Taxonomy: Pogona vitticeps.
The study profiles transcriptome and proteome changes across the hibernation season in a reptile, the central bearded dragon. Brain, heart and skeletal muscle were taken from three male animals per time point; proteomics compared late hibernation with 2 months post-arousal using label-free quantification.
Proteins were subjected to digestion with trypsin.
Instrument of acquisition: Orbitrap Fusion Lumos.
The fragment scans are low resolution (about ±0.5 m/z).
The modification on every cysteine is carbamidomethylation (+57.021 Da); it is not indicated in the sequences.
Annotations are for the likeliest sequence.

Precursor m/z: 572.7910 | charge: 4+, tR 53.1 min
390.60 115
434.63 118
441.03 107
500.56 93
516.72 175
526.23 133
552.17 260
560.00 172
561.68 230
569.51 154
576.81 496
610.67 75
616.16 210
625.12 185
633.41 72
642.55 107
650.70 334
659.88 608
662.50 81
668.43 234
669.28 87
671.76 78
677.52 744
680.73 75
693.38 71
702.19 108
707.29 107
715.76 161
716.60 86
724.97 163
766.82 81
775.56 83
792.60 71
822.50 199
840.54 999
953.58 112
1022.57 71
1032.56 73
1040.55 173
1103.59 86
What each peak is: 616.16 b(12)-H2O^2 | 625.12 b(12)^2 | 662.50 b(6)-NH3 | 668.43 b(13)^2 | 677.52 y(5) | 724.97 b(14)^2 | 775.56 b(7)-NH3 | 792.60 b(7) | 822.50 y(6)-H2O | 840.54 y(6) | 953.58 y(7) | 1022.57 y(8)-H2O | 1032.56 b(10)-NH3 | 1040.55 y(8)
Match: QKDVAHLGAEAQSLYTWQSR
Probability correct: 0.90
Not ruled out: -
Modifications: none | Molecular formula: C100H154N30O32 | Error: +0.2 ppm | Matched intensity: 45% | Backbone bonds with an ion: 5 of 19 | Protein: Dihydropyrimidinase-related protein 2 (DPYSL2, A0A6J0VGG7)